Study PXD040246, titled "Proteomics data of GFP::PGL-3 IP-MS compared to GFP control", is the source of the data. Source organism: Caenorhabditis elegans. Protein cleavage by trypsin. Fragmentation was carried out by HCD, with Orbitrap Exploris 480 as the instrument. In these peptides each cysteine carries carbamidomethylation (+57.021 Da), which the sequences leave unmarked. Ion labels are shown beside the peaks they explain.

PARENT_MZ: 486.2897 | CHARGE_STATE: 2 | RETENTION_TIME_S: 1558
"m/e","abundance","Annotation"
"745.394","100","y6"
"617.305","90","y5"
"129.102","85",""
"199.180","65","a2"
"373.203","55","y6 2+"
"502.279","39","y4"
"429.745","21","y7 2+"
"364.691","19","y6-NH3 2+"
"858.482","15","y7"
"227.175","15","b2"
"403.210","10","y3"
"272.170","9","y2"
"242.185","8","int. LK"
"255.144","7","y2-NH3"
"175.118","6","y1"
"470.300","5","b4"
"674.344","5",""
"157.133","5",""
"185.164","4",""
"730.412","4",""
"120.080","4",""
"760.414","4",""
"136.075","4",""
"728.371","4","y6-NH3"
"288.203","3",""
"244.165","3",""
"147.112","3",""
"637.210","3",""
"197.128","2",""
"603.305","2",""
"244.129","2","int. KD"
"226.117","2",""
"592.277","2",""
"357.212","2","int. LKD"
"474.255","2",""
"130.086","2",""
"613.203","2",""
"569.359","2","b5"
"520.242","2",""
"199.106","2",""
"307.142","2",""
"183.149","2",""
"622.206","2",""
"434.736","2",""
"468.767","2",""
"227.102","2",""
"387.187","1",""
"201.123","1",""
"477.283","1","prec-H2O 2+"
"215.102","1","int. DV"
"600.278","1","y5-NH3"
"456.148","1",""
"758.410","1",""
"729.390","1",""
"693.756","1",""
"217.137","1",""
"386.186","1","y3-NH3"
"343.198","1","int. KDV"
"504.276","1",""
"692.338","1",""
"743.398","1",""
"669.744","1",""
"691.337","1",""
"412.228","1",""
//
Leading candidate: LLKDVMPR (prob. 99%)
Modifications: none; Calculated monoisotopic mass: 970.5634 Da; Error: +1.5 ppm; Share of listed intensity explained: 74%; Backbone bonds with an ion: 7 of 7; Order not fixed by the main ion series: none